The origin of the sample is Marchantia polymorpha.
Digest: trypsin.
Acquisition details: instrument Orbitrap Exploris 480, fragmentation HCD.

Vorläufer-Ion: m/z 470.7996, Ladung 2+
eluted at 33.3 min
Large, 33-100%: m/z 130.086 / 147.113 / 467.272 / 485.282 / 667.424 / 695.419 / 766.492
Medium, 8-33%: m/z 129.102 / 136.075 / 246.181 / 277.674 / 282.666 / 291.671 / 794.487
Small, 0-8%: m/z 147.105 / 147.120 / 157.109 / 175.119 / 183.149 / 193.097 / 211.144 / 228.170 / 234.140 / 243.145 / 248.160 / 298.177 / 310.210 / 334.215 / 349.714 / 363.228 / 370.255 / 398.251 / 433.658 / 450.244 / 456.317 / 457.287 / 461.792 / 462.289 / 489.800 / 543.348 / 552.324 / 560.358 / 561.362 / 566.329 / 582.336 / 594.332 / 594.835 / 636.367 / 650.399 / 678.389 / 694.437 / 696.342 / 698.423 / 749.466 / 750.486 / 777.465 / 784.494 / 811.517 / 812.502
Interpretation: RGAISPLVK (0.99)
Molecular formula: C42H77N13O11 | Calculated mass: 939.5866 Da | Precursor mass error: -2.0 ppm | Share of listed intensity explained: 88% | Cleavages seen: 6 of 8 | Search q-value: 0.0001 | Protein match: RING-type E3 ubiquitin transferase (AXG93_2318s1000, A0A176VN66) | Protein positions: 540-548 | Organism: Marchantia polymorpha | Neutral mass: 939.585 Da
Ion assignments:
129.10 → y1-H2O
130.09 → y1-NH3
147.11 → y1
183.15 → internal PL-CO
211.14 → internal PL
228.17 → y2-H2O
234.14 → b5-H2O 2+
243.15 → b5 2+
246.18 → y2
282.67 → b6-H2O 2+
291.67 → b6 2+
298.18 → internal ISP
310.21 → internal PLV
370.26 → a4
398.25 → b4
456.32 → y4
457.29 → a5
461.79 → precursor-H2O 2+
462.29 → precursor-NH3 2+
467.27 → b5-H2O
485.28 → b5
543.35 → y5
582.34 → b6
667.42 → a7
678.39 → b7-NH3
695.42 → b7
766.49 → a8
777.47 → b8-NH3
784.49 → y8
794.49 → b8